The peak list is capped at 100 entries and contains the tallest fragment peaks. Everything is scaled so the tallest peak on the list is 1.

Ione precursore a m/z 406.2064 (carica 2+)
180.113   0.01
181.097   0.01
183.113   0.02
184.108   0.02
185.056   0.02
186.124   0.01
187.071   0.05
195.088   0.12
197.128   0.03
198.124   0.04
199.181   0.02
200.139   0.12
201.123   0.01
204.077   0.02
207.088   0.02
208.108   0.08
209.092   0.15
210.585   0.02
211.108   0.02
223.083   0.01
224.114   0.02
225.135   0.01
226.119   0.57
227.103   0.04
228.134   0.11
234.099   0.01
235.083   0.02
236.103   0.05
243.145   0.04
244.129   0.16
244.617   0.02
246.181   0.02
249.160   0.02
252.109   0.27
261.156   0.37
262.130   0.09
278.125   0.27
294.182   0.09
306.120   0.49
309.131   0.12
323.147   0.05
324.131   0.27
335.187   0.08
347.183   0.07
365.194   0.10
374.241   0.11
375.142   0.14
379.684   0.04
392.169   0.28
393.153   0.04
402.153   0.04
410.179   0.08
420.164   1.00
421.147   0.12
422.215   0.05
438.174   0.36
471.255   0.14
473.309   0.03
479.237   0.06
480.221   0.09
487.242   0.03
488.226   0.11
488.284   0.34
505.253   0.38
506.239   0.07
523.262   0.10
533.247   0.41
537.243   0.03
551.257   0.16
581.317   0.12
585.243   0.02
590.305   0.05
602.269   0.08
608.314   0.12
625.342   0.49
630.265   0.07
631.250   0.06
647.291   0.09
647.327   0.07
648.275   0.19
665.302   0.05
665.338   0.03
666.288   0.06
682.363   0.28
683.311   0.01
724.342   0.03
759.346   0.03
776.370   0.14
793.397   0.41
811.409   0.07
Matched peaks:
m/z 261.156: y2 +NK
m/z 374.241: y3 +I
m/z 488.284: y4 +N
m/z 625.342: y5 +H
m/z 682.363: y6 +G
m/z 187.071: b2 +EG
m/z 324.131: b3 +H
m/z 438.174: b4 +N
m/z 551.257: b5 +I
m/z 665.302: b6 +N
m/z 243.145: y2-H2O
m/z 244.129: y2-NH3
m/z 471.255: y4-NH3
m/z 608.314: y5-NH3
m/z 665.338: y6-NH3
m/z 306.120: b3-H2O
m/z 420.164: b4-H2O
m/z 421.147: b4-NH3
m/z 210.585: b4-H2O²⁺
m/z 533.247: b5-H2O
m/z 647.291: b6-H2O
m/z 648.275: b6-NH3
m/z 410.179: a4
m/z 523.262: a5
m/z 811.409: precursor
m/z 195.088: int GH
m/z 200.139: int NI-CO
m/z 224.114: int HN-CO
m/z 228.134: int NI
m/z 252.109: int HN
m/z 309.131: int GHN
m/z 365.194: int HNI
m/z 422.215: int GHNI
m/z 479.237: int HNIN
Candidate: EGHNINK
Estimated confidence: very strong, 99%
Could also be: none
Mods: none | Matched intensity: 60% | Backbone bonds with an ion: 6 of 6 | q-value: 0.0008 | From protein: Methionine--tRNA ligase, cytoplasmic (MES1, P00958) | Position in protein: 720-726 | Taxon: Saccharomyces cerevisiae | Measured neutral mass: 810.398 Da | Cleavage: one end was not made by the enzyme | Order taken from the database: none

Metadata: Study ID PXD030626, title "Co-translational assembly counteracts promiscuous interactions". The sample is from Saccharomyces cerevisiae. Experimental condition: material: affinity pull-down eluate. The proteins underwent trypsin digestion. Measured on Orbitrap Fusion Lumos. Charge deconvolution was applied to those fragments whose charge was readable.